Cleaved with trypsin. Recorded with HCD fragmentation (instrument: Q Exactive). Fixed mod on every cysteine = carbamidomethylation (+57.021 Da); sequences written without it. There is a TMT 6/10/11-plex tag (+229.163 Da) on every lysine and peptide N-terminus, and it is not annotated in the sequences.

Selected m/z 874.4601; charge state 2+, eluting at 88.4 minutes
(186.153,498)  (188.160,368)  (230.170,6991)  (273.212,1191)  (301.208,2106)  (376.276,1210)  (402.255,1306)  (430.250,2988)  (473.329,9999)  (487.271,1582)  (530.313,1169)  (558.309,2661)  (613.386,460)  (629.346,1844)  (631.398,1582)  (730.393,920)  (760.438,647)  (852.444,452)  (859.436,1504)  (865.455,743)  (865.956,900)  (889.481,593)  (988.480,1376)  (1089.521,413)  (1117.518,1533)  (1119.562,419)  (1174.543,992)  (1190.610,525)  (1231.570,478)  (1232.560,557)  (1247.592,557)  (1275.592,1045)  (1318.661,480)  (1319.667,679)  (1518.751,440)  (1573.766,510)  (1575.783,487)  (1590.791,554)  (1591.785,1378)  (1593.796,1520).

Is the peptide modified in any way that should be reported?
None to report.

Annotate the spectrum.
- 376.276: y1
- 473.329: y2
- 631.398: y4
- 760.438: y5
- 889.481: y6
- 1190.610: y9
- 1318.661: y11
- 301.208: b1
- 430.250: b2
- 487.271: b3
- 558.309: b4
- 629.346: b5
- 730.393: b6
- 859.436: b7
- 988.480: b8
- 1117.518: b9
- 1174.543: b10
- 1275.592: b11
- 613.386: y4-H2O
- 273.212: a1
- 402.255: a2
- 530.313: a4
- 1089.521: a9
- 1247.592: a11
- 865.455: precursor-H2O^2+
- 230.170: cleaved tag
- 865.956: precursor-H2O^2+ iso1
- 1319.667: y11 iso1

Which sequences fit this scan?
AEGAATEEEGTPK (confidence 0.99)

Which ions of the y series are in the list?
y1, y2, y4, y5, y6, y9 and y11.

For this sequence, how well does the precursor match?
The computed m/z is 874.4594; the error is therefore +0.9 ppm.